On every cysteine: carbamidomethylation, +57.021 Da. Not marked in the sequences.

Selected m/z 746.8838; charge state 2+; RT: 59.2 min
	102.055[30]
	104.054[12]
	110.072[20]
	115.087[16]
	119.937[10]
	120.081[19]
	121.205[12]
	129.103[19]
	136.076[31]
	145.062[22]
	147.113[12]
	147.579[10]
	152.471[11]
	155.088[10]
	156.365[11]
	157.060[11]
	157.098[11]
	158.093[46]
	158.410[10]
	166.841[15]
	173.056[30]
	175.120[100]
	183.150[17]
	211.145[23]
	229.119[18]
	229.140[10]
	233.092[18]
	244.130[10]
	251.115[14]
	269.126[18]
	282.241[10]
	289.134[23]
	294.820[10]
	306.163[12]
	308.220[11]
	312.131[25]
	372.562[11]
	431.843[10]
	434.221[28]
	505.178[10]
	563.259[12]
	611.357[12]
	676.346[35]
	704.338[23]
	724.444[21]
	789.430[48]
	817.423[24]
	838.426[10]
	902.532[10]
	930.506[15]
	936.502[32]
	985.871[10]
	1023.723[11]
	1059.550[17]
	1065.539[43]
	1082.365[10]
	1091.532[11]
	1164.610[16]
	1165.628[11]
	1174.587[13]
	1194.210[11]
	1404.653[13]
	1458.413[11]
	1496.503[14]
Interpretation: [Carbamyl]-ERVEFILEQMR
Match probability: 99%
Close rivals: none found
Modified residues: carbamylation on the N-terminus
Mass error: +1.8 ppm
Intensity explained: 54%
Organism: Homo sapiens
Neutral mass: 1491.753 Da
Stretches of unproven order: none
Assignments:
- E immonium, 102.055
- M immonium, 104.054
- F immonium, 120.081
- a1, 145.062
- y1-NH3, 158.093
- b1, 173.056
- y1, 175.120
- VE internal, 229.119
- y2-NH3, 289.134
- y2, 306.163
- b2-NH3, 312.131
- y3, 434.221
- y4, 563.259
- y5, 676.346
- b5, 704.338
- y6, 789.430
- b6, 817.423
- b7, 930.506
- y7, 936.502
- b8, 1059.550
- y8, 1065.539
- y9, 1164.610

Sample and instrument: Taxon: Homo sapiens. Experimental condition: clinical group: histologically normal; time: adult; material: monocytes; extract: basic reversed-phase peptide fractionation; method: basic reversed-phase fractionation, LTQ Orbitrap Velos; fraction: 10. Digested with trypsin. Fragmentation method: HCD.